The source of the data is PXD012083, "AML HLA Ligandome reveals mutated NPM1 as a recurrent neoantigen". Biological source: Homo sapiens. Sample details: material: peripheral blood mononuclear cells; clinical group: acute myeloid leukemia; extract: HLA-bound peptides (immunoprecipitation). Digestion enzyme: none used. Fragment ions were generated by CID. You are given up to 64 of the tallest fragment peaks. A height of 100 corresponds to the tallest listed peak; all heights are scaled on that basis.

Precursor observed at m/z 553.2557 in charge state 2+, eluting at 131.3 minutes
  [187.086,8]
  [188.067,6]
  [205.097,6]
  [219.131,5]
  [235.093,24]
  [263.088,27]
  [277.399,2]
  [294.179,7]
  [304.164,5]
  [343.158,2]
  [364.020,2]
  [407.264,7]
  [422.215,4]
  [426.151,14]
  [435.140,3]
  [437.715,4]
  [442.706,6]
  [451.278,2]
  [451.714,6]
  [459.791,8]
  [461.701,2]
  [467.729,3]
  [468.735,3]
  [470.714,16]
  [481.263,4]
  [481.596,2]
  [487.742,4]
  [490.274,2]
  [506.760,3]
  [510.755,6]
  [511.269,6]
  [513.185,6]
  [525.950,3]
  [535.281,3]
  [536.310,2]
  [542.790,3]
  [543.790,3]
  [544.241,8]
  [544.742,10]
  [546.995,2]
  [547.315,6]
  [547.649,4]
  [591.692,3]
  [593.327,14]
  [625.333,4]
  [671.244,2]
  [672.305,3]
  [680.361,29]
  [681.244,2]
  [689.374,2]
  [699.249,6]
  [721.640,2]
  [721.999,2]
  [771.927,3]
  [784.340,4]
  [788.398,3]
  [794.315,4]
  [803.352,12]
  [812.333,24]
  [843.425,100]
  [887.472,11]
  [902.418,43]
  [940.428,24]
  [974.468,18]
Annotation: 294.179 = y2 +KF | 407.264 = y3 +L | 536.310 = y4 +E | 593.327 = y5 +G | 680.361 = y6 +S | 843.425 = y7 +Y | 422.215 = y7²⁺ | 974.468 = y8 +M | 487.742 = y8²⁺ | 263.088 = b2 +MM | 426.151 = b3 +Y | 513.185 = b4 +S | 699.249 = b6 +GE | 812.333 = b7 +L | 940.428 = b8 +K | 470.714 = b8²⁺ | 681.244 = b6-H2O | 794.315 = b7-H2O | 235.093 = a2 | 784.340 = a7 | 544.742 = prec-NH3²⁺
Suggested sequence: MMYSGELKF
Confidence in the match: 0.99
Molecular formula: C50H76N10O14S2
Share of listed intensity explained: 61%
Cleavages seen: 8 of 8
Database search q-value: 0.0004
Order not shown by the fragments: none